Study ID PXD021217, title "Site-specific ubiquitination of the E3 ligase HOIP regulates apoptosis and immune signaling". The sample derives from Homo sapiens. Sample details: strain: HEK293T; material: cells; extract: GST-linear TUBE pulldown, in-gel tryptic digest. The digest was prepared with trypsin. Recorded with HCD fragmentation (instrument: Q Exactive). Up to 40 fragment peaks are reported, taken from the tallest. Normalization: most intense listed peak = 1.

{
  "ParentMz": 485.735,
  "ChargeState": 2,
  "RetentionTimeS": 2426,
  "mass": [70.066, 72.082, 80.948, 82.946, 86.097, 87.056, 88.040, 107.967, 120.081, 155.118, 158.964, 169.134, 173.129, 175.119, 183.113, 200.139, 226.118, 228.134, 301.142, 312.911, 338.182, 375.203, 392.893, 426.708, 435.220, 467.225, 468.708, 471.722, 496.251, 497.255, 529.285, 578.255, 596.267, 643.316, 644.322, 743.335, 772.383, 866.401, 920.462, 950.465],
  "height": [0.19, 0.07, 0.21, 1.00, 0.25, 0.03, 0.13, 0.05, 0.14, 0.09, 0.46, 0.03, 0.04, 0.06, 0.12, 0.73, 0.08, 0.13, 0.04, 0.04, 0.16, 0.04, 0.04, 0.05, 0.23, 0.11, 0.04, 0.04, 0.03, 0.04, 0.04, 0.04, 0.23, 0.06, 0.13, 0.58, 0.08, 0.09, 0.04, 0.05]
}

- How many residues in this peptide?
  Residues: 7.

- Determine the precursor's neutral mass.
  969.455 Da, obtained as 2 × (m/z − 1.00728).

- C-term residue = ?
  Arginine (R)

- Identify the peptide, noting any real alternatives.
  NLFEEYR (high)

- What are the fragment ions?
  m/z 175.119: y1+
m/z 338.182: y2+
m/z 467.225: y3+
m/z 596.267: y4+
m/z 743.335: y5+
m/z 228.134: b2+
m/z 375.203: b3+
m/z 578.255: y4-H2O+
m/z 87.056: a1+
m/z 200.139: a2+
m/z 86.097: imm(L/I)
m/z 120.081: imm(F)

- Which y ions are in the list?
  y1, y2, y3, y4 and y5.

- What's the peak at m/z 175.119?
  m/z: 175.119 | Ion: y1+ | Description: the last residue (R), charge 1+

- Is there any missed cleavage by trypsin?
  No, none.

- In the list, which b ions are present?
  b2 and b3.